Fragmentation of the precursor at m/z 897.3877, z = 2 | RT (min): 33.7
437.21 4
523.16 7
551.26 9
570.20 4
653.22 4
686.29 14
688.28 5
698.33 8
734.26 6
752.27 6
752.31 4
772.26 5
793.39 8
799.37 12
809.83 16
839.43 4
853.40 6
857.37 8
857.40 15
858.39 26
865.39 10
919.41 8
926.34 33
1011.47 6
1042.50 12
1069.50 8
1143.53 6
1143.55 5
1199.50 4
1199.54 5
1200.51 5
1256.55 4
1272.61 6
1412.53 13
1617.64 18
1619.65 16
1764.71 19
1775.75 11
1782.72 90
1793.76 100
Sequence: M[+15.9949]GGNM[+15.9949]GATGSVTFNFDR, probability 99%
Chemical formula: C73H112N22O27S2
Monoisotopic mass: 1792.7509 Da
Intensity explained: 36%
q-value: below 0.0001
From protein: Probable transcriptional regulatory protein CCNA_03352 (CCNA_03352, B8H462)
Observed mass: 1792.761 Da
Fragment ions: 437.21 [y3]; 523.16 [b5]; 551.26 [y4]; 688.28 [b8-CH4SO]; 698.33 [y5]; 734.26 [b8-H2O]; 752.27 [b8]; 799.37 [y6]; 865.39 [precursor-CH4SO++]; 1042.50 [y9]; 1143.55 [y10]; 1619.65 [b16]; 1793.76 [precursor]

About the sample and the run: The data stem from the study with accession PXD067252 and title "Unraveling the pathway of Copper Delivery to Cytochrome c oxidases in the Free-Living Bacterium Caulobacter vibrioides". Sample organism: Caulobacter vibrioides NA1000. Sample details: strain: NA1000; material: whole cells. Enzyme used for proteolysis: trypsin. The instrument used was timsTOF Pro.